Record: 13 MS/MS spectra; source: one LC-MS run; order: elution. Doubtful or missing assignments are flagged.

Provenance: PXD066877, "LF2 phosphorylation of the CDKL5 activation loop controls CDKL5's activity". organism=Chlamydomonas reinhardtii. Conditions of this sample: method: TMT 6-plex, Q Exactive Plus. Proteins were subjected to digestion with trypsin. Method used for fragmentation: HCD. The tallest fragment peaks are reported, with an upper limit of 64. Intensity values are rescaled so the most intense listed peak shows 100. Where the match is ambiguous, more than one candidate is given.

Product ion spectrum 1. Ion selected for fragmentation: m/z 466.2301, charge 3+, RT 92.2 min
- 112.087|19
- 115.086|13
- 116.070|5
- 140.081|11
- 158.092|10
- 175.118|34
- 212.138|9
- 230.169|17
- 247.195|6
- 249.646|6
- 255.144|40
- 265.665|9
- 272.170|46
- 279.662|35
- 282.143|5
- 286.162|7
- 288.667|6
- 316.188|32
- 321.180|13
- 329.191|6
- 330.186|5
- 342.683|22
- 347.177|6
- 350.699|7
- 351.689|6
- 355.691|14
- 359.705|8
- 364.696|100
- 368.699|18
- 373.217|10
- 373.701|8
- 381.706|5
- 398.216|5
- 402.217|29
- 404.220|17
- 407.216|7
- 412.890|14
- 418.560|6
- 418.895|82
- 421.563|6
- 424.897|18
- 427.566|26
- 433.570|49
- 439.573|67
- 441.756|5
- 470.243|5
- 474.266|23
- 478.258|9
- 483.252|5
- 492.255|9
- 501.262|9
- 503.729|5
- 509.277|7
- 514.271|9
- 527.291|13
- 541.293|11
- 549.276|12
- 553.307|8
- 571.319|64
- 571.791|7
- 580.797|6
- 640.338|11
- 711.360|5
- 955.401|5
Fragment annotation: y1 +R at 175.12; y2 +P at 272.17; y3 +T at 373.22; y4 +T at 474.27; y5 +P at 571.32; y5 2+ at 286.16; b2 +[TMT6plex]-GD at 402.22; b3 2+ +R at 279.66; b4 2+ +T at 330.19; y1-NH3 at 158.09; y2-NH3 at 255.14; y5-H2O at 553.31; y6-H3PO4 at 640.34; b3-NH3 at 541.29; b4-H2O 2+ at 321.18; b5-H3PO4 2+ at 364.70; b7-H2O 2+ at 503.73; b8-H3PO4 2+ at 514.27; precursor-H3PO4 3+ at 433.57; imm(R-NH3) at 112.09; tag ion at 230.17
Best hit: [TMT6plex]-GDRTS[Phospho]PTTPR - high, 90%; [TMT6plex]-GDRT[Phospho]SPTTPR - very low, 10%
Molecular formula: C51[13C]4H95N17[15N]O22P
Protein: Uncharacterized protein (CHLRE_03g181100v5, A0A2K3DXS8)
Taxon: Chlamydomonas reinhardtii
Measured neutral mass: 1395.668 Da
Order not shown by the fragments: G1-D2

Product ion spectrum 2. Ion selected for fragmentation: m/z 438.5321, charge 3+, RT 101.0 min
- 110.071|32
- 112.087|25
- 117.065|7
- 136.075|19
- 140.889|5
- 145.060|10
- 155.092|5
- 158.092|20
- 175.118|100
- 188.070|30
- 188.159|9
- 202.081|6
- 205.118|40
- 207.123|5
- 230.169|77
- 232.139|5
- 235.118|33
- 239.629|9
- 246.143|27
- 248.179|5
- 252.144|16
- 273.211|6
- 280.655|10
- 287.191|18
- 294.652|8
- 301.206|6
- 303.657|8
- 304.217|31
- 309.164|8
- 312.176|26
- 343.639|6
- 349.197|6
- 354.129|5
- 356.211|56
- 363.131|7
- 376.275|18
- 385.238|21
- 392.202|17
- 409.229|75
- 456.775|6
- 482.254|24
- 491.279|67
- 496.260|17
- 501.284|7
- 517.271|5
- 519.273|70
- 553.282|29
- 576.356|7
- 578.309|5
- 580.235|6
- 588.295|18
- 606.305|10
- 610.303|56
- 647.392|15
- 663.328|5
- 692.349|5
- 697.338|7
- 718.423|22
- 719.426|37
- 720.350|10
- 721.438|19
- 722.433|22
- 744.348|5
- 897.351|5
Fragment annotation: y1 +R at 175.12; y2 +H at 312.18; y3 +P at 409.23; y3 2+ at 205.12; y4 +S at 496.26; y5 +G at 553.28; y6 +G at 610.30; y7 +S at 697.34; b1 +[TMT6plex]-G at 287.19; y1-NH3 at 158.09; y3-NH3 at 392.20; y4-H2O 2+ at 239.63; b2-H3PO4 at 356.21; b3-H3PO4 at 519.27; b4-H3PO4 at 606.31; b5-H3PO4 at 663.33; b6-H3PO4 at 720.35; int(SG-CO) at 117.07; int(SG) at 145.06; int(SGG) at 202.08; int(PH-CO) at 207.12; int(PH) at 235.12; imm(H) at 110.07; imm(R-NH3) at 112.09; imm(Y) at 136.08; tag ion at 230.17
Best hit: [TMT6plex]-GS[Phospho]YSGGSPHR - very high, 99%
Molecular formula: C49[13C]4H82N16[15N]O20P
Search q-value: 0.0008
Protein: Uncharacterized protein (CHLRE_04g222550v5, A0A2K3DUC2)
Taxon: Chlamydomonas reinhardtii
Measured neutral mass: 1312.574 Da
Order not shown by the fragments: S2-Y3

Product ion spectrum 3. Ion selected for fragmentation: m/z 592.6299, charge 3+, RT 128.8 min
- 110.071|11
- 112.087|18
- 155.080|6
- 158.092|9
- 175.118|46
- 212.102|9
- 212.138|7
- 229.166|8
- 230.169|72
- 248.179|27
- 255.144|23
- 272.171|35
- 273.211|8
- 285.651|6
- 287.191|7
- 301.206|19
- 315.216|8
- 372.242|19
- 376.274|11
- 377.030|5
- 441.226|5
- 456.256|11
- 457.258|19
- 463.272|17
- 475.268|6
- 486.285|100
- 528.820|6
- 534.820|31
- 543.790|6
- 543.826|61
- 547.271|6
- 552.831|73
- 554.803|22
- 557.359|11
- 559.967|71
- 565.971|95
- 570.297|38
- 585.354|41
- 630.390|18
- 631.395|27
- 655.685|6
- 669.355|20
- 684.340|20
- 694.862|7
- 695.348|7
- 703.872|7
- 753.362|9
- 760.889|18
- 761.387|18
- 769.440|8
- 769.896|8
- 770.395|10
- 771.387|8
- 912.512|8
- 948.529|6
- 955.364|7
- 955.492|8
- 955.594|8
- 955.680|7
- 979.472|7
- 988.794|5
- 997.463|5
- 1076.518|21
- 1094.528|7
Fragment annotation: y1 +R at 175.12; y2 +P at 272.17; y5 +PNS at 570.30; y5 2+ at 285.65; y6 +N at 684.34; b1 +[TMT6plex]-A at 301.21; b2 +A at 372.24; b3 +N at 486.29; b4 +V at 585.35; b6 +PS at 769.44; b7 2+ +R at 463.27; y1-NH3 at 158.09; y2-NH3 at 255.14; y7-H3PO4 at 753.36; y10-H3PO4 2+ at 547.27; b9-H3PO4 2+ at 554.80; b12-H3PO4 2+ at 703.87; a1 at 273.21; a4 at 557.36; precursor-H3PO4 3+ at 559.97; int(NP) at 212.10; imm(R-NH3) at 112.09; tag ion at 230.17
Best hit: [TMT6plex]-AANVPSRS[Phospho]NPNSPR - very high, 98%
Molecular formula: C67[13C]4H120N24[15N]O26P
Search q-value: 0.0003
Protein: Uncharacterized protein (CHLRE_12g483800v5, A0A2K3D1M4)
Taxon: Chlamydomonas reinhardtii
Measured neutral mass: 1774.868 Da
Order not shown by the fragments: P5-S6, P10-S12

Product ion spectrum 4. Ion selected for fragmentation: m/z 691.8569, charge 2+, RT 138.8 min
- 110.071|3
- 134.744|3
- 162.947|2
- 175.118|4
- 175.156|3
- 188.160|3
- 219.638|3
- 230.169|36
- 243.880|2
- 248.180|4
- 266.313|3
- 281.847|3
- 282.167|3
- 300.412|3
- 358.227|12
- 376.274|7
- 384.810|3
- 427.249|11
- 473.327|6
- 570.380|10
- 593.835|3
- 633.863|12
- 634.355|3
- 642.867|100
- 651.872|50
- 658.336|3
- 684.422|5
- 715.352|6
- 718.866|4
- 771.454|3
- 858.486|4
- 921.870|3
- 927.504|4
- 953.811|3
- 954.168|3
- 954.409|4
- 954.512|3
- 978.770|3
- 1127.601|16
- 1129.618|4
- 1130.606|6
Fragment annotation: y1 +K[TMT6plex] at 376.27; y2 +P at 473.33; y3 +P at 570.38; y5 +GG at 684.42; y6 +S at 771.45; y7 +S at 858.49; b1 +[TMT6plex]-Q at 358.23; y8-H3PO4 at 927.50; b2-H3PO4 at 427.25; b5-H3PO4 at 658.34; b6-H3PO4 at 715.35; precursor-H3PO4 2+ at 642.87; tag ion at 230.17
Best hit: [TMT6plex]-QS[Phospho]SSGGPPK[TMT6plex] - very high, 98%
Molecular formula: C50[13C]8H98N13[15N]2O21P
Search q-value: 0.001
Protein: Uncharacterized protein (CHLRE_03g187976v5, A0A2K3DY60)
Taxon: Chlamydomonas reinhardtii
Measured neutral mass: 1381.699 Da
Order not shown by the fragments: none

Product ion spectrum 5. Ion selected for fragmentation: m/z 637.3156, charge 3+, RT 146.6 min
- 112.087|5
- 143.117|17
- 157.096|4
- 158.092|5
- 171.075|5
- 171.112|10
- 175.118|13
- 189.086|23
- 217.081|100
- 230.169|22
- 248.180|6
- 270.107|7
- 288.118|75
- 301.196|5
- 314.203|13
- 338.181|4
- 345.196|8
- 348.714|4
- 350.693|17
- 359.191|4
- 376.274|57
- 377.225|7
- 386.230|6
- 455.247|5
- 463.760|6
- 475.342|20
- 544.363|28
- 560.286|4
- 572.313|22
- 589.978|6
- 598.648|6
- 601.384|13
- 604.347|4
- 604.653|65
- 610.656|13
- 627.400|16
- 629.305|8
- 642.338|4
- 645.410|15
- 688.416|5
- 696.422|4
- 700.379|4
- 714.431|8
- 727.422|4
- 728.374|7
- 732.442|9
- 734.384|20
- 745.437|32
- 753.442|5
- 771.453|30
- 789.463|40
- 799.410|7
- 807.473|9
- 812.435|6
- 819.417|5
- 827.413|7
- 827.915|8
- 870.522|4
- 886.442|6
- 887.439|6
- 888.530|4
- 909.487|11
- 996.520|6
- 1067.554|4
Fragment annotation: y1 +R at 175.12; y6 at 572.31; y9 2+ +PTR at 463.76; b1 +[TMT6plex]-D at 345.20; b4 +GTG at 560.29; y1-NH3 at 158.09; y8-NH3 at 812.44; y9-NH3 at 909.49; y9-NH3 2+ at 455.25; y10-NH3 at 996.52; y11-NH3 at 1067.55; y16-H3PO4 2+ at 734.38; b5-H3PO4 at 629.31; b6-H3PO4 at 728.37; b7-H3PO4 at 799.41; b8-H3PO4 at 886.44; b16-H3PO4 2+ at 819.42; precursor-H3PO4 3+ at 604.65; imm(R-NH3) at 112.09; tag ion at 230.17; b8-H3PO4 isotope at 887.44
Best hit: [TMT6plex]-DGTGS[Phospho]VASPTRPTAAGR - moderate, 70%; [TMT6plex]-DGT[Phospho]GSVASPTRPTAAGR - very low, 25%
Protein: Uncharacterized protein (CHLRE_01g025400v5, A0A2K3E6E5)
Taxon: Chlamydomonas reinhardtii
Measured neutral mass: 1908.925 Da

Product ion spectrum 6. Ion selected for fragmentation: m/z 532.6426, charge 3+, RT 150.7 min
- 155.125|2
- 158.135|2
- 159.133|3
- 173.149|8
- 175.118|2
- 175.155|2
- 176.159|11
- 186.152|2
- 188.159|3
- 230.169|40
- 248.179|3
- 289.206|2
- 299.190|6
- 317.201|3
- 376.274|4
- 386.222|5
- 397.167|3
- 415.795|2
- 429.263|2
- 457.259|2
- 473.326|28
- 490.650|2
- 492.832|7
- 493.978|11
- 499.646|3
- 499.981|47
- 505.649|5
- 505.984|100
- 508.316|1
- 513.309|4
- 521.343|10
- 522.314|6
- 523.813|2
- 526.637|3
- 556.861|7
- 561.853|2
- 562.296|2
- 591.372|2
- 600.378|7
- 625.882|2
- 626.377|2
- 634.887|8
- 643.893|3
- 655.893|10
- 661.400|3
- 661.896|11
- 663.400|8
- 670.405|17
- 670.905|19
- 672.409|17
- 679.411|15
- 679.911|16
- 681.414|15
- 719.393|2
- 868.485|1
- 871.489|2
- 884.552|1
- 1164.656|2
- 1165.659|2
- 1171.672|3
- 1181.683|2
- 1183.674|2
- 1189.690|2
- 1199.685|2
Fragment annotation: y1 +K[TMT6plex] at 376.27; y2 +P at 473.33; y3 2+ +K[TMT6plex] at 415.80; y5 2+ +PG at 492.83; y6 2+ +G at 521.34; y7 2+ +A at 556.86; b1 +[TMT6plex]-S at 317.20; b7 2+ at 562.30; y8-H3PO4 2+ at 591.37; b2-H3PO4 at 386.22; b3-H3PO4 at 457.26; b7-H3PO4 2+ at 513.31; a1 at 289.21; precursor-H3PO4 3+ at 499.98; precursor-H2O 3+ at 526.64; tag ion at 230.17
Best hit: [TMT6plex]-SS[Phospho]AGPGK[TMT6plex]PK[TMT6plex] - moderate, 70%; [TMT6plex]-S[Phospho]SAGPGK[TMT6plex]PK[TMT6plex] - very low, 30%
Protein: Dynein regulatory complex subunit 2 (DRC2, A8JB22)
Taxon: Chlamydomonas reinhardtii
Measured neutral mass: 1594.906 Da

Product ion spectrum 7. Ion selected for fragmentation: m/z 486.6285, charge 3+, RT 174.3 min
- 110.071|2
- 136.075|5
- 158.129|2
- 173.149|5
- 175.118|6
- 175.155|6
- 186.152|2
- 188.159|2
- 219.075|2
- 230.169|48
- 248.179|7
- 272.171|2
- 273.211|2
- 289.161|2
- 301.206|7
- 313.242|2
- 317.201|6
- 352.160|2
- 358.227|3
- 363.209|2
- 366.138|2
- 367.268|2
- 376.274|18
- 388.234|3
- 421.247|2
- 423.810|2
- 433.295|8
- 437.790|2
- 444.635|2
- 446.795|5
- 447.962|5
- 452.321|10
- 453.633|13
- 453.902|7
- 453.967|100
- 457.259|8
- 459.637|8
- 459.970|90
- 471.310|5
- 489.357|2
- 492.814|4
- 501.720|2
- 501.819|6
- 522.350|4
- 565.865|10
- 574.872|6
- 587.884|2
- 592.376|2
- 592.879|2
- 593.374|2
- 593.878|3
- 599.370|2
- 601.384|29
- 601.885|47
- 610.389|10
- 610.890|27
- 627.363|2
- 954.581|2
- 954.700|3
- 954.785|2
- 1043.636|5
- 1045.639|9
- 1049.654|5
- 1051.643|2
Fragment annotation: y1 +K[TMT6plex] at 376.27; y2 2+ +K[TMT6plex] at 367.27; y3 2+ +I at 423.81; y4 2+ +G at 452.32; b1 +[TMT6plex]-S at 317.20; b2 +A at 388.23; y6-H3PO4 2+ at 522.35; b3-H3PO4 at 457.26; b5-H3PO4 at 627.36; b6-H3PO4 2+ at 492.81; precursor-H3PO4 3+ at 453.97; tag ion at 230.17
Best hit: [TMT6plex]-SAS[Phospho]GIK[TMT6plex]K[TMT6plex] - very high, 99%
Molecular formula: C53[13C]12H116N12[15N]3O19P
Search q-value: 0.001
Protein: Uncharacterized protein (CHLRE_13g603050v5, A0A2K3D186)
Taxon: Chlamydomonas reinhardtii
Measured neutral mass: 1456.864 Da
Order not shown by the fragments: none

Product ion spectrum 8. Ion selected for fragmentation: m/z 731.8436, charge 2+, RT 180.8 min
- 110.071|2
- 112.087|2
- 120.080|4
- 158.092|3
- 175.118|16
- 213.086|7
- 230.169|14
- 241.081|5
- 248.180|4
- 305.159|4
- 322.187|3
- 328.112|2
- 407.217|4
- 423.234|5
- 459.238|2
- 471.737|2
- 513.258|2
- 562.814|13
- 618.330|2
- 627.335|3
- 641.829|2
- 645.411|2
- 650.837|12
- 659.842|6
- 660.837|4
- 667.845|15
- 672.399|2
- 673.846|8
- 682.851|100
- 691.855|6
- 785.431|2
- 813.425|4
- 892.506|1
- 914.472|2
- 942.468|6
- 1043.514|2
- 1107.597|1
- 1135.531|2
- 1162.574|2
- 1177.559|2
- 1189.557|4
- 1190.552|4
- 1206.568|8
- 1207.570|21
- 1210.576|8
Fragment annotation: y1 +R at 175.12; y2 +F at 322.19; y3 +T at 423.23; y7 2+ at 562.81; y8 2+ +E at 627.34; y1-NH3 at 158.09; y2-NH3 at 305.16; y5-NH3 at 892.51; y7-NH3 at 1107.60; y8-H2O 2+ at 618.33; b2-H3PO4 at 241.08; b3-H3PO4 at 328.11; b5-H3PO4 at 813.43; b5-H3PO4 2+ at 407.22; b6-H3PO4 at 942.47; b6-H3PO4 2+ at 471.74; b7-H3PO4 at 1043.51; precursor-H3PO4 2+ at 682.85; imm(R-NH3) at 112.09; imm(F) at 120.08; tag ion at 230.17
Best hit: [Acetyl]-S[Phospho]ESQK[TMT6plex]ETFR - very high, 99%
Molecular formula: C56[13C]4H97N15[15N]O24P
Protein: Flagellar associated protein 174 (CHLRE_02g105950v5, A8I439)
Taxon: Chlamydomonas reinhardtii
Measured neutral mass: 1461.673 Da
Order not shown by the fragments: S3-E6

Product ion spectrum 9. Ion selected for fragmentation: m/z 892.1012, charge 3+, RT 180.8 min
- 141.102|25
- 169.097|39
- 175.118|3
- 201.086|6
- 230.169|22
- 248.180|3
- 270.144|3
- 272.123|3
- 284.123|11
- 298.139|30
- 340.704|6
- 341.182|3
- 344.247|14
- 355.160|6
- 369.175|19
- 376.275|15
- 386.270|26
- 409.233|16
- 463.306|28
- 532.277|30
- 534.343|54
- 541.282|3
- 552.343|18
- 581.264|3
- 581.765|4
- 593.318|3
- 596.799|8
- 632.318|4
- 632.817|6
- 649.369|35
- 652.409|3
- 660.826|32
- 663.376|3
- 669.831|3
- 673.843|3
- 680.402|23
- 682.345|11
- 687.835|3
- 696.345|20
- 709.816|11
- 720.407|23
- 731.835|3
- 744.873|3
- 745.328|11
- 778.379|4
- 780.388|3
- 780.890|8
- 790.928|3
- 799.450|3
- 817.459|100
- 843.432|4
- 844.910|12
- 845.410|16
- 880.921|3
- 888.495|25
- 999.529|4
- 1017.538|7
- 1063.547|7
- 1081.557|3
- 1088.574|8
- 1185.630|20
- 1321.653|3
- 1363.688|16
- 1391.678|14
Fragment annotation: y1 +K[TMT6plex] at 376.28; y2 +S at 463.31; y3 +A at 534.34; y4 +D at 649.37; y5 +A at 720.41; y6 +P at 817.46; y6 2+ at 409.23; y7 +A at 888.50; y8 +E at 1017.54; y9 +A at 1088.57; y10 +P at 1185.63; y10 2+ at 593.32; b1 +[TMT6plex]-R at 386.27; b4 +PS[Phospho]Q at 778.38; b8 2+ at 581.26; b11 2+ +EAG at 709.82; b12 2+ +A at 745.33; y6-H2O at 799.45; y8-H2O at 999.53; b3-H3PO4 at 552.34; b4-H3PO4 at 680.40; b4-H3PO4 2+ at 340.70; b8-H3PO4 at 1063.55; b8-H3PO4 2+ at 532.28; b9-H3PO4 2+ at 596.80; b11-H3PO4 2+ at 660.83; b12-H3PO4 at 1391.68; b12-H3PO4 2+ at 696.35; b13-H3PO4 2+ at 744.87; b14-H3PO4 2+ at 780.39; b15-H3PO4 2+ at 844.91; int(AP-CO) at 141.10; int(AP) at 169.10; int(EA) at 201.09; int(AEA) at 272.12; int(PAD) at 284.12; int(PAE) at 298.14; int(APAD) at 355.16; int(APAE) at 369.18; tag ion at 230.17; b8 2+ isotope at 581.77; b15-H3PO4 2+ isotope at 845.41
Best hit: [TMT6plex]-RPS[Phospho]QPNGDEAGAPAEAPADASK[TMT6plex] - very high, 99%
Molecular formula: C103[13C]8H179N30[15N]2O42P
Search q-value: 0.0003
Protein: Uncharacterized protein (CHLRE_12g486208v5, A0A2K3D2E8)
Taxon: Chlamydomonas reinhardtii
Measured neutral mass: 2673.282 Da
Order not shown by the fragments: P2-Q4, P5-D8, E9-G11

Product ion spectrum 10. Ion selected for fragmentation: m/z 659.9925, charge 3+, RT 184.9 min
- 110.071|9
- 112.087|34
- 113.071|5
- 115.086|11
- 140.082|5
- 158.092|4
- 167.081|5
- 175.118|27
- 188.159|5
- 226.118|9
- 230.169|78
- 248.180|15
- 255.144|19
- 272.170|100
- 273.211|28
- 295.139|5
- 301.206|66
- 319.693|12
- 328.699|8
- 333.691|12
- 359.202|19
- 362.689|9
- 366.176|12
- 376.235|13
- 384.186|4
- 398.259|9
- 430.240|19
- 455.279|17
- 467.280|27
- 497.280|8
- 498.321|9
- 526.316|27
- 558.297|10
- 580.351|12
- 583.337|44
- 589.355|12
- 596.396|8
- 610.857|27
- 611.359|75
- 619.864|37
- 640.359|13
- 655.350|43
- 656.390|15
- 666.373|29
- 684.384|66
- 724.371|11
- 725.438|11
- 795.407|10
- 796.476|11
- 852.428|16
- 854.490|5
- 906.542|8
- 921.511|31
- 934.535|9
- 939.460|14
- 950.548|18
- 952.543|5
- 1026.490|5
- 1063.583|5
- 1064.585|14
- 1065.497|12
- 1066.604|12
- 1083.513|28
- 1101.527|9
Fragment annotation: y1 +R at 175.12; y2 +P at 272.17; y3 +S at 359.20; y4 +A at 430.24; y5 +Q at 558.30; y6 +P at 655.35; b1 +[TMT6plex]-A at 301.21; b2 +P at 398.26; b3 +G at 455.28; b4 +A at 526.32; b5 +G at 583.34; b6 +T at 684.38; b8 +IG at 854.49; y1-NH3 at 158.09; y2-NH3 at 255.14; y7-H3PO4 at 724.37; y7-H3PO4 2+ at 362.69; y8-H3PO4 at 795.41; y9-H3PO4 at 852.43; y10-H3PO4 at 939.46; y11-H3PO4 at 1026.49; y12-H3PO4 at 1083.51; b6-H2O at 666.37; a1 at 273.21; a4 at 498.32; a6 at 656.39; int(PQ) at 226.12; int(PQAS) at 384.19; imm(R-NH3) at 112.09; tag ion at 230.17
Best hit: [TMT6plex]-APGAGTIGSSGAS[Phospho]PQASPR - very high, 99%
Molecular formula: C76[13C]4H134N24[15N]O31P
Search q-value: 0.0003
Protein: Uncharacterized protein (CHLRE_11g467529v5, A0A2K3D767)
Taxon: Chlamydomonas reinhardtii
Measured neutral mass: 1976.956 Da
Order not shown by the fragments: I7-G8, S9-S13

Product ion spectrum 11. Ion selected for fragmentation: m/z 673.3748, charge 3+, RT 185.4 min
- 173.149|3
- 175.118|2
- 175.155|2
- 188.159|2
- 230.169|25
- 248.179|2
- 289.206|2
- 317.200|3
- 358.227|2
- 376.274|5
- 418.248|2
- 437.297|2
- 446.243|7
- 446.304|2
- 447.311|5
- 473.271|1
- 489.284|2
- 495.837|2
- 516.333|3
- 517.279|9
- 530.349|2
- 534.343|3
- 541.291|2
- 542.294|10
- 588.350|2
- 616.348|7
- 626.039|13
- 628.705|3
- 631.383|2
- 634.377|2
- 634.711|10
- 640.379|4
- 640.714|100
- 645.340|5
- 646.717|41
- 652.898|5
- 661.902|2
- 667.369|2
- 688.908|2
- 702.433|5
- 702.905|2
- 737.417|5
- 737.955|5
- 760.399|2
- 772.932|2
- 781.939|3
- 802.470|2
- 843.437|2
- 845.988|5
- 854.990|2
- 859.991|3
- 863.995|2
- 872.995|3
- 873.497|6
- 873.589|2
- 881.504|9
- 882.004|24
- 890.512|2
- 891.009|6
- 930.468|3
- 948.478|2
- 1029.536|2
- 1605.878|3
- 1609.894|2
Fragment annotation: y1 +K[TMT6plex] at 376.27; y2 +A at 447.31; b1 +[TMT6plex]-S at 317.20; b2 +E at 446.24; b3 +A at 517.28; b4 +V at 616.35; b6 +GS at 760.40; b8 +TS at 948.48; b10 2+ +VK[TMT6plex] at 702.91; y3-H3PO4 at 516.33; y4-H3PO4 at 873.59; y4-H3PO4 2+ at 437.30; y6-H3PO4 2+ at 530.35; y9-H3PO4 2+ at 652.90; y10-H3PO4 2+ at 702.43; y11-H3PO4 2+ at 737.96; y12-H3PO4 2+ at 802.47; b7-H2O at 843.44; b8-H2O at 930.47; b9-H2O at 1029.54; b11-H3PO4 2+ at 737.42; b12-H3PO4 2+ at 772.93; a1 at 289.21; a2 at 418.25; a3 at 489.28; a4 at 588.35; precursor-H3PO4 3+ at 640.71; precursor-H2O 3+ at 667.37; tag ion at 230.17
Best hit: [TMT6plex]-SEAVGSTSVK[TMT6plex]S[Phospho]AK[TMT6plex] - moderate, 65%; [TMT6plex]-SEAVGSTS[Phospho]VK[TMT6plex]SAK[TMT6plex] - very low, 30%
Protein: Uncharacterized protein (CHLRE_10g450450v5, A0A2K3DB52)
Taxon: Chlamydomonas reinhardtii
Measured neutral mass: 2017.103 Da

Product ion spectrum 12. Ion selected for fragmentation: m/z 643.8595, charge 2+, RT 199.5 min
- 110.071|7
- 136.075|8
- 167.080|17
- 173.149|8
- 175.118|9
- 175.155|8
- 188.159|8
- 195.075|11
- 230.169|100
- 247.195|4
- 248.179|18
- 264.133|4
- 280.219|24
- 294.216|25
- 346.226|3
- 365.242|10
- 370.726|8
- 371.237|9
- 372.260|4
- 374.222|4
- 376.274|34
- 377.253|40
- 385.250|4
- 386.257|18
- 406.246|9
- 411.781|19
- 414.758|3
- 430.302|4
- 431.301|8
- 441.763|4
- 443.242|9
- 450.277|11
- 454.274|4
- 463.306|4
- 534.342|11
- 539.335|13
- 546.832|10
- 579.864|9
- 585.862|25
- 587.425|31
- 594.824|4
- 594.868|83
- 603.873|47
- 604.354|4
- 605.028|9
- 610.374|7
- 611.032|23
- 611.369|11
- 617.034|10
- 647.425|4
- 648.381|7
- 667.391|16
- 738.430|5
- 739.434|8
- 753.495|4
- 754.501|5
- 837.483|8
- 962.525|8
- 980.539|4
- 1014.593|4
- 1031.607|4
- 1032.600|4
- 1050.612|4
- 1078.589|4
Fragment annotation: y1 +K[TMT6plex] at 376.27; y2 +S at 463.31; y3 +A at 534.34; y4 +I at 647.43; b2 +[TMT6plex]-GS at 374.22; b3-H3PO4 at 443.24; a2 at 346.23; precursor-H3PO4 2+ at 594.87; tag ion at 230.17
Best hit: [TMT6plex]-GSS[Phospho]VIASK[TMT6plex] - very high, 98%
Molecular formula: C47[13C]8H98N11[15N]2O19P
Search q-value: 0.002
Protein: Cilia- and flagella-associated protein 418 (CHLRE_17g722400v5, A0A2K3CQE3)
Taxon: Chlamydomonas reinhardtii
Measured neutral mass: 1285.704 Da
Order not shown by the fragments: G1-S2, S3-V4

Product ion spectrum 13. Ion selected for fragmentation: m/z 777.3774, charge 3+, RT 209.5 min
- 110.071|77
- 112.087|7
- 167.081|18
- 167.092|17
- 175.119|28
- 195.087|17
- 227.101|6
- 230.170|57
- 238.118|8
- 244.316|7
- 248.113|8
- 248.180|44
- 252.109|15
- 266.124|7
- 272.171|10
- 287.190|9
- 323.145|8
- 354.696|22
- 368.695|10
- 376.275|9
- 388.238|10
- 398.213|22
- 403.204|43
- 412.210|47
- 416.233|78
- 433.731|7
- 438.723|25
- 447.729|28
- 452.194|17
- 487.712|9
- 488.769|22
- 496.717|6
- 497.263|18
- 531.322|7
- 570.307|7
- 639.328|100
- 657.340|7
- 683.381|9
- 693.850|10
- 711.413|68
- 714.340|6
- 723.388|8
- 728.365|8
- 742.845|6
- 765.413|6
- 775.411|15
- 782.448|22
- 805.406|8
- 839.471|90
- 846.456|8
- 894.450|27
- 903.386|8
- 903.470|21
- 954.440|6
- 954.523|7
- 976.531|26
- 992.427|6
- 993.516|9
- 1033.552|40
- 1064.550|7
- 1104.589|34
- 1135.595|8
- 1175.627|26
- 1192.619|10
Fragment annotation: y1 +R at 175.12; y5 at 531.32; y7 +PM[Oxidation] at 775.41; y8 +A at 846.46; y9 +G at 903.47; b1 +[TMT6plex]-G at 287.19; b2 +E at 416.23; b4 +PG at 570.31; b8 at 992.43; b14 2+ at 742.85; y7-CH4SO at 711.41; y8-CH4SO at 782.45; y9-CH4SO at 839.47; y10-CH4SO at 976.53; y11-CH4SO at 1033.55; y12-CH4SO at 1104.59; y13-CH4SO at 1175.63; b5-H3PO4 at 639.33; b7-H2O at 903.39; b8-H3PO4 at 894.45; b9-H3PO4 at 993.52; b10-H3PO4 at 1064.55; b11-H3PO4 at 1135.60; b12-H3PO4 at 1192.62; b14-H3PO4 2+ at 693.85; a2 at 388.24; int(GHG) at 252.11; int(AGH) at 266.12; int(AGHG) at 323.15; imm(H) at 110.07; imm(R-NH3) at 112.09; tag ion at 230.17
Best hit: [TMT6plex]-GEPGS[Phospho]PSAVAAGHGAPM[Oxidation]LATAR - moderate, 75%; [TMT6plex]-GEPGSPS[Phospho]AVAAGHGAPM[Oxidation]LATAR - very low, 20%
Protein: Uncharacterized protein (CHLRE_01g034500v5, A0A2K3E742)
Taxon: Chlamydomonas reinhardtii
Measured neutral mass: 2329.110 Da